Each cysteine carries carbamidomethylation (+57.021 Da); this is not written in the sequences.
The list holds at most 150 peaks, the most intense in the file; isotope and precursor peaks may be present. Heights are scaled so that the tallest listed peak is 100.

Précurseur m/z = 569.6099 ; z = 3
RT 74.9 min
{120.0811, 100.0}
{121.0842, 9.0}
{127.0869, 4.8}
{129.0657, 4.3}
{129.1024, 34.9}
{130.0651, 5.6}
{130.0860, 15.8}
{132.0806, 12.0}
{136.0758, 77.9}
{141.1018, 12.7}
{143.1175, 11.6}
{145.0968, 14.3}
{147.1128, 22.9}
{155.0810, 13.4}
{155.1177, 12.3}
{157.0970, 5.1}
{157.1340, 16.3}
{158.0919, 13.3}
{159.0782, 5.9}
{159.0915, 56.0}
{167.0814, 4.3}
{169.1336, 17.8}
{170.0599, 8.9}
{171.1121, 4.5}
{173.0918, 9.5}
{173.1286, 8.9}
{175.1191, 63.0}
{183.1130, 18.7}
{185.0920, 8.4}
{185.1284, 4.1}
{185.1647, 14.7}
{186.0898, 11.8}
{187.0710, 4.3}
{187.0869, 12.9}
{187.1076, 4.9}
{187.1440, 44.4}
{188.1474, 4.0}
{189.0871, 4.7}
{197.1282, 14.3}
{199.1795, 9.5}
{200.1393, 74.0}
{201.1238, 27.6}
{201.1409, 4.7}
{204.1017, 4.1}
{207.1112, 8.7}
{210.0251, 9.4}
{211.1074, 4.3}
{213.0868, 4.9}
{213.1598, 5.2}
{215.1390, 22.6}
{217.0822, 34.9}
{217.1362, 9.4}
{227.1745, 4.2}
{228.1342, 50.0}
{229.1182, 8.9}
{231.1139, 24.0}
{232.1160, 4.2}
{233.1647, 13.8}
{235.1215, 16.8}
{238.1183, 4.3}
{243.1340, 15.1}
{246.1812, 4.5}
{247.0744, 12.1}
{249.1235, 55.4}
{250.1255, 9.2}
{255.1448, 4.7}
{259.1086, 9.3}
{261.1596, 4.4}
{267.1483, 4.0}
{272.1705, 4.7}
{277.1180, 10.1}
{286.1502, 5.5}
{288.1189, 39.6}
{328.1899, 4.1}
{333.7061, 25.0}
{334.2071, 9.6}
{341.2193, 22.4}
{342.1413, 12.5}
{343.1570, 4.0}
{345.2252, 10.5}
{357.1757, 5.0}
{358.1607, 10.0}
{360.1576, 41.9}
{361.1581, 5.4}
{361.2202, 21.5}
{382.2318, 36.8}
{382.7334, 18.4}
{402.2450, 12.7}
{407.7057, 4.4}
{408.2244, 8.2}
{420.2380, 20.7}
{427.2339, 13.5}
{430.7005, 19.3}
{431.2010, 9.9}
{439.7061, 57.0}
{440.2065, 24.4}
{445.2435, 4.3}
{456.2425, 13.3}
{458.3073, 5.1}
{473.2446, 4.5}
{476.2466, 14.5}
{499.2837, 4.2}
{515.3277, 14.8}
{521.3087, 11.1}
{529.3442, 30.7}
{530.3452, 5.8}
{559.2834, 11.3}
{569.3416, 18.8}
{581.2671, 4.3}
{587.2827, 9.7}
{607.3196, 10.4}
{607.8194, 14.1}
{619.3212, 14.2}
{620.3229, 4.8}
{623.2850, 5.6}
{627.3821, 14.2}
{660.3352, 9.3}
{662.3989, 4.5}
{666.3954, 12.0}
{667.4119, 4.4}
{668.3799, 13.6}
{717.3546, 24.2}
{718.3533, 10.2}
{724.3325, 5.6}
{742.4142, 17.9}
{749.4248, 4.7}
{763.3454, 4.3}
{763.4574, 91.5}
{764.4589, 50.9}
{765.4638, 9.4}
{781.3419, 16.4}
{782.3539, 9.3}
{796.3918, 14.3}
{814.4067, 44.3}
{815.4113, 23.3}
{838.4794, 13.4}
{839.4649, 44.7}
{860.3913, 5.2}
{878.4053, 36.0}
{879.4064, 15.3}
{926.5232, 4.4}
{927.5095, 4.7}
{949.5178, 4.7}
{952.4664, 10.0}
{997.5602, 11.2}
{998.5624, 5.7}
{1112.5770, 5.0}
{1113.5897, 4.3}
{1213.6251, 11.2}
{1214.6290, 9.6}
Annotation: 175.1191 y1 +R, 361.2202 y3 +SV, 476.2466 y4 +D, 623.2850 y5 +M(+15.99), 724.3325 y6 +T, 878.4053 y8 +PG, 439.7061 y8^2, 228.1342 b2 +NI, 341.2193 b3 +L, 587.2827 b5 +MD, 158.0919 y1-NH3, 559.2834 y5-CH4SO, 660.3352 y6-CH4SO, 717.3546 y7-CH4SO, 763.3454 y7-H2O, 814.4067 y8-CH4SO, 860.3913 y8-H2O, 407.7057 y8-CH4SO^2, 430.7005 y8-H2O^2, 211.1074 b2-NH3, 200.1393 a2, 358.1607 int. DLE, 360.1576 int. LMD, 473.2446 int. ILMD, 201.1409 a2 iso1, 361.1581 int. LMD iso1, 431.2010 y8-H2O^2 iso1, 440.2065 y8^2 iso1, 718.3533 y7-CH4SO iso1, 815.4113 y8-CH4SO iso1, 879.4064 y8 iso1
Candidates, best first:
- NILMDLEPGTM(+15.99)DSVR: 0.99
PTMs: oxidation on M11; Calculated mass: 1705.8015 Da; Precursor mass error: +3.7 ppm; Share of listed intensity explained: 27%; Bonds covered: 9 of 14; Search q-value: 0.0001; Species: Phaeocystis antarctica; Stretches of unproven order: N1-I2, M4-D5, L6-E7, P8-G9, S13-V14

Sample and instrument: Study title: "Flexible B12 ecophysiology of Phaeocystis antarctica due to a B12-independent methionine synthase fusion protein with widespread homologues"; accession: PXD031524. Sample organism: Phaeocystis antarctica. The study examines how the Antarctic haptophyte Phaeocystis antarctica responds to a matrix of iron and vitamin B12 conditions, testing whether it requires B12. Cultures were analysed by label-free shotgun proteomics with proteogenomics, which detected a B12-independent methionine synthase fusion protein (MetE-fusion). The protease here was trypsin. The instrument in this experiment was Q Exactive.